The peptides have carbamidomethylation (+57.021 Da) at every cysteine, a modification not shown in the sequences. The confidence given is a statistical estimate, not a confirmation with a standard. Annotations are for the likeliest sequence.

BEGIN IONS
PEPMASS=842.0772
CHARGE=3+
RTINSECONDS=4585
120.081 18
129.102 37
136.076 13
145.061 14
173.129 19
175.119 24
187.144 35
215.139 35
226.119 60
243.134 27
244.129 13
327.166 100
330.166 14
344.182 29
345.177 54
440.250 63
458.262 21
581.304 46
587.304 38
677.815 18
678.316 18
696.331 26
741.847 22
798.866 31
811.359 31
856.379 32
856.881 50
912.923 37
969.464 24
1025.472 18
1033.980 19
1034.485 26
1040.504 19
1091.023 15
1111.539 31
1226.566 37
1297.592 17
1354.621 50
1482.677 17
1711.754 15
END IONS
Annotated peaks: 175.119 [y1 +R] | 581.304 [y5] | 696.331 [y6 +D] | 811.359 [y7 +D] | 1040.504 [y9 +TK] | 1111.539 [y10 +A] | 1226.566 [y11 +D] | 1297.592 [y12 +A] | 1354.621 [y13 +G] | 677.815 [y13²⁺] | 1482.677 [y15 +GA] | 741.847 [y15²⁺] | 798.866 [y16²⁺ +N] | 1711.754 [y17 +D] | 856.379 [y17²⁺] | 912.923 [y18²⁺ +L] | 969.464 [y19²⁺ +L] | 1033.980 [y20²⁺ +E] | 145.061 [b1 +(carb)-T] | 244.129 [b2 +V] | 345.177 [b3 +T] | 458.262 [b4 +L] | 587.304 [b5 +E] | 678.316 [y6-H2O] | 1025.472 [y20-NH3²⁺] | 226.119 [b2-H2O] | 327.166 [b3-H2O] | 440.250 [b4-H2O] | 187.144 [internal TL-CO] | 215.139 [internal TL] | 243.134 [internal LE] | 344.182 [internal TLE] | 136.076 [imm. Y] | 856.881 [y17²⁺ iso1] | 1034.485 [y20²⁺ iso1]
Interpretation: (carb)-TVTLELLDNGAGADATKDDGVYSR [0.99]
Calculated monoisotopic mass: 2523.2089 Da
Mass error: +0.3 ppm
Share of listed intensity explained: 92%
Cleavages seen: 18 of 23
Species: Homo sapiens
Precursor neutral mass: 2523.210 Da

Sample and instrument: The sample comes from Homo sapiens. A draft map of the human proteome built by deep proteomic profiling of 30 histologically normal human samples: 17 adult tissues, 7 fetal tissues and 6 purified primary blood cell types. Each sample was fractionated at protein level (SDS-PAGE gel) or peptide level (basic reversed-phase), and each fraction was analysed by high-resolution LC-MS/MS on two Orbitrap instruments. Conditions of this sample: clinical group: histologically normal; time: fetal; material: gut; extract: basic reversed-phase peptide fractionation; method: basic reversed-phase fractionation, LTQ Orbitrap Elite; fraction: 07. The proteins were cleaved with trypsin. Fragmented by HCD.